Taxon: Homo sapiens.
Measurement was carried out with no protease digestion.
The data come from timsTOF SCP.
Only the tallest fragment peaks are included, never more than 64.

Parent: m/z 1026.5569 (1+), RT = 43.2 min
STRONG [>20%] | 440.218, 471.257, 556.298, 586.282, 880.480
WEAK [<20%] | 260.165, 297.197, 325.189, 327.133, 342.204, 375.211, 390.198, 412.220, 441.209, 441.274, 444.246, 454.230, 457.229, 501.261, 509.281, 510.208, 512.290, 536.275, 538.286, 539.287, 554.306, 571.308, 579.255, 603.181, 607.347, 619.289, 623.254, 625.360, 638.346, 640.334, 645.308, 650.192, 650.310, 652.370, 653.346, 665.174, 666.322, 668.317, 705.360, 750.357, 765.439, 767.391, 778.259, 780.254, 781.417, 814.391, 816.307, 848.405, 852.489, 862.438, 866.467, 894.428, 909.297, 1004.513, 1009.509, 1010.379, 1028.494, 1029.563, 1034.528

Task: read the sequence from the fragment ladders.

Precursor: m/z 1026.5569; charge: 1+; neutral mass: 1025.550 Da.

y series, C-terminal residue first, counted from water plus a proton (19.018):
y2 260.165: +241.147 = tentatively L/I + Q, order unknown
y4 471.257: +211.092 = tentatively N + P, order unknown
y5 586.282: +115.025 = D
y7 814.391: +228.109 = tentatively D + L/I, or E + V, or M + P, order unknown
The gap from the last y ion to the whole peptide (MH+) is 212.17, which corresponds to tentatively L/I + V, order unknown

Reading the b ions from the N-terminus, with a proton (1.007) as the start:
b ion 342.204: +341.197 = a gap (residues unknown)
b ion 441.274: +99.070 = V
b ion 556.298: +115.024 = D
b ion 653.346: +97.048 = P
b ion 767.391: +114.045 = N
b ion 880.480: +113.089 = L/I
Remaining mass between the last b ion and MH+ - H2O: 128.07 = Q

Given the precursor mass, the b ion at 342.204 and the y ion at 814.391 break bonds that are 129.03 apart: E

Combined: <gap 212.17>EVDPNLQ. These steps give only the mass of each gap. Mass does not tell L from I, so L stands for either.

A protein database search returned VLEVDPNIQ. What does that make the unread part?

212.17: VL, 212.152 by calculation
The peptide's calculated mass is 1025.539 Da.

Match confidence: near certain, 99%
Annotation:
471.257  y4+
880.480  b8+
440.218  int DPNI
586.282  y5+
556.298  b5+
1009.509  parent-NH3+
767.391  b7+
454.230  y4-NH3+
668.317  y6-NH3+
653.346  b6+
325.189  int PNI
852.489  a8+
342.204  b3+
625.360  a6+
814.391  y7+
327.133  int DPN
260.165  y2+
538.286  b5-H2O+
457.229  int LEVD
441.274  b4+
750.357  b7-NH3+